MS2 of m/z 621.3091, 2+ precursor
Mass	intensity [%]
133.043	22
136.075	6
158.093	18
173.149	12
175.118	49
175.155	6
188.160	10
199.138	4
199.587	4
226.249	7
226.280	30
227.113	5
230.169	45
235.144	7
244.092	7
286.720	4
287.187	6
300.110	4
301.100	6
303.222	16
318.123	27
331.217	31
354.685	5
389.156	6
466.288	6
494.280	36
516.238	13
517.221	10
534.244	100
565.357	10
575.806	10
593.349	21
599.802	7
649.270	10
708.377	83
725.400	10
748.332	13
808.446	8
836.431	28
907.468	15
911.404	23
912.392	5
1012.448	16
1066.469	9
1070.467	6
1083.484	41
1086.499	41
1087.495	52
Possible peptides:
#1 [TMT6plex]-TYVDQAC[Carbamidomethyl]R: high
Formula: C49[13C]4H85N14[15N]O17S | Calculated monoisotopic mass: 1240.6073 Da | Precursor mass error: -2.9 ppm | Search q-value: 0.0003 | Neutral mass: 1240.604 Da
Peak identities: immonium C(cam) (133.043); immonium Y (136.075); y1-NH3 (158.093); y1 (175.118); whole tag (230.169); int(DQ) (244.092); a1 (303.222); y2-NH3 (318.123); b1 (331.217); y3-NH3 (389.156); a2 (466.288); b2 (494.280); y4-NH3 (517.221); y4 (534.244); a3 (565.357); b3 (593.349); y5 (649.270); b4 (708.377); y6 (748.332); b5 (836.431); b6 (907.468); y7 (911.404)

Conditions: The origin of the sample is Homo sapiens. The sample: strain: SaOS-2; material: osteosarcoma cells; tmt mix: MST4 overexpression and empty vector control, three replicates each. Protease: trypsin. Data were collected with HCD fragmentation on Orbitrap Fusion.